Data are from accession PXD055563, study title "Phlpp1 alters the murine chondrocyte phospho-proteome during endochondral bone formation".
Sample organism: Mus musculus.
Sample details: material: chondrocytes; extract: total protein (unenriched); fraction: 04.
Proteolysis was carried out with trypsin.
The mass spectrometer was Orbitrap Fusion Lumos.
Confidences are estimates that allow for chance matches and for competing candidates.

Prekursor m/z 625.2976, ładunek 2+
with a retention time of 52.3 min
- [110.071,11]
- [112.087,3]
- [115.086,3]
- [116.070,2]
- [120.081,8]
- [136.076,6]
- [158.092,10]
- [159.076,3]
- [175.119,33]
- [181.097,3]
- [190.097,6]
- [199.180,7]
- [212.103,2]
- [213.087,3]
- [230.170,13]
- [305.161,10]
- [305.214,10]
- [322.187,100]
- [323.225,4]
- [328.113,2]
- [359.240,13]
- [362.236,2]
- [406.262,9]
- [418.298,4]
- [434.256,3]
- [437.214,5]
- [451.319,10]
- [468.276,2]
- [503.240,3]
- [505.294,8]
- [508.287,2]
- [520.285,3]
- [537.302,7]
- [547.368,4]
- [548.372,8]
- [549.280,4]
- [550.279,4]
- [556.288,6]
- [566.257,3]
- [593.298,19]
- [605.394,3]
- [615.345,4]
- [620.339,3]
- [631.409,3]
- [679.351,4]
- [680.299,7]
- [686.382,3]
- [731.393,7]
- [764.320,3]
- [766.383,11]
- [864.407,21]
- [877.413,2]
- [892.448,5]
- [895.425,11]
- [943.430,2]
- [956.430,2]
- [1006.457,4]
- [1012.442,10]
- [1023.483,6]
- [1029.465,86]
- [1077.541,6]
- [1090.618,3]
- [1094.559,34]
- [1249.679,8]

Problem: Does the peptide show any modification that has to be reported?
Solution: Yes, a TMTpro tag on the N-terminus and oxidation on M3.

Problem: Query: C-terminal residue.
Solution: Arginine [R].

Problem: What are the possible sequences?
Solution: (tmtpro)-TMM(ox)EDFR (95%)

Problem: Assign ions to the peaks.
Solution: immonium R-NH3 = 112.087; immonium F = 120.081; y1-NH3 = 158.092; y1 = 175.119; y2-NH3 = 305.161; cleaved tag = 305.214; y2 = 322.187; b1 = 406.262; y3 = 437.214; b2 = 537.302; y4 = 566.257; precursor-CH4SO^2 = 593.298; b3-CH4SO = 620.339; b5-CH4SO = 864.407

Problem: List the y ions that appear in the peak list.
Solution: y1, y2, y3 and y4.

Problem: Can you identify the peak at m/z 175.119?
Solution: Ion: y1. m/z: 175.119. Corresponds to the last residue (R), charge 1+.

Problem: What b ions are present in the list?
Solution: b1 and b2.

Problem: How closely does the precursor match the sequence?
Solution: The error is +0.2 ppm relative to the theoretical m/z of 625.2974.